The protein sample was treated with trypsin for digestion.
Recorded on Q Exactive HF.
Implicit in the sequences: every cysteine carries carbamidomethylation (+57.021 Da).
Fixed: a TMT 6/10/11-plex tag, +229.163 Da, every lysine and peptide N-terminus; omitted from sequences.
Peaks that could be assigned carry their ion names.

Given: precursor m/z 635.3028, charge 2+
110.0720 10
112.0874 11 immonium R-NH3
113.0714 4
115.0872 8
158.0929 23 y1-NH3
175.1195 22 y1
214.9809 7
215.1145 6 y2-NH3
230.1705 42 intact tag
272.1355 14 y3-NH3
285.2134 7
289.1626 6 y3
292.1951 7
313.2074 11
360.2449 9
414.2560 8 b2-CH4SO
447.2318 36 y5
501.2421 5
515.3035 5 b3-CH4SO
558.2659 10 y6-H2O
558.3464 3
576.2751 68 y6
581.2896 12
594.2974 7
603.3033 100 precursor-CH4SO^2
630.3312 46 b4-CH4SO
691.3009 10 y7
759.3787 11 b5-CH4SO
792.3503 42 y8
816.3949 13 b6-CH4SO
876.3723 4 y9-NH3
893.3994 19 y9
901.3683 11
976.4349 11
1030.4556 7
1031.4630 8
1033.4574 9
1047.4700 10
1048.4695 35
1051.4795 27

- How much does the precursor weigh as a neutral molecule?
  1268.591 Da [(m/z − 1.00728) × 2].

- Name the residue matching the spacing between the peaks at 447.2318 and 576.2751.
  Measured gap 129.0433 versus residue mass 129.0426: a match to glutamate (E).

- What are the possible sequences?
  M(+15.99)TTDEGTGGR (confidence 99%)